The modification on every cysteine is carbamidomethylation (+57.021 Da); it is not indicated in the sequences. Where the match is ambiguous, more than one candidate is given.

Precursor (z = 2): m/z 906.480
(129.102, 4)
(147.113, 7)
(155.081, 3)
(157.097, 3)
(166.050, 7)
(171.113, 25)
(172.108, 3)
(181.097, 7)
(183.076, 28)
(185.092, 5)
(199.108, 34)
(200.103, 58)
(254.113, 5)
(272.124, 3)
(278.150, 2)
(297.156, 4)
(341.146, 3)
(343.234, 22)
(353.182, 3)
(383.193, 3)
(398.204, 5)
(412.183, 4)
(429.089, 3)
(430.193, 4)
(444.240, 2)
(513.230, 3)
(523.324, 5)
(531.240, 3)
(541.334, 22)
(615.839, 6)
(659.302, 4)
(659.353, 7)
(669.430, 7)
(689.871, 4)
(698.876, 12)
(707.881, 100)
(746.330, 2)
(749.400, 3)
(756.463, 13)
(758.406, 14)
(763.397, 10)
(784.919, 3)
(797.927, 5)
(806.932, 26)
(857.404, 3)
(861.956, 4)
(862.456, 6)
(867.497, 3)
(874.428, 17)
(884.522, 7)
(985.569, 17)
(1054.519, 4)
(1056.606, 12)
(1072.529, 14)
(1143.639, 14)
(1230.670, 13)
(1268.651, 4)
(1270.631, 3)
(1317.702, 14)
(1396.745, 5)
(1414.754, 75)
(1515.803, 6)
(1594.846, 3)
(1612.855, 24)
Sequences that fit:
1. AQPTPSSSATQSKPTPVK: 0.99
Modifications: none
Molecular formula: C77H130N22O28
Intensity explained: 87%
Bonds covered: 14 of 17
Source protein: WD repeat-containing protein 5 (WDR5, P61964)
Stretches of unproven order: A1-Q2, P14-T15, P16-V17
Ions assigned:
129.102,y1-18
147.113,y1
157.097,internal PS-28
171.113,internal PT-28
172.108,a2
181.097,internal PT-18
183.076,b2-17
185.092,internal PS
199.108,internal PT
200.103,b2
254.113,internal PSS-18
272.124,internal PSS
297.156,b3
343.234,y3
383.193,internal PTPS
398.204,b4
430.193,internal PSSSA
523.324,y5-18
531.240,internal PSSSAT
541.334,y5
615.839,y12(2+)
659.353,y13(2+)
669.430,y6
698.876,y14-18(2+)
707.881,y14(2+)
749.400,y15-18(2+)
756.463,y7
758.406,y15(2+)
797.927,y16-18(2+)
806.932,y16(2+)
861.956,y17-18(2+)
862.456,y17-18(2+) iso1
867.497,y8-17
884.522,y8
985.569,y9
1056.606,y10
1143.639,y11
1230.670,y12
1317.702,y13
1396.745,y14-18
1414.754,y14
1515.803,y15
1594.846,y16-18
1612.855,y16

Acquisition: Derived from Homo sapiens. Recorded for this sample: clinical group: histologically normal; time: fetal; material: testis; extract: SDS-PAGE gel protein fractionation; method: gel fractionation, LTQ Orbitrap Velos; fraction: 15. Proteolysis: trypsin. Peptide fragmentation: HCD.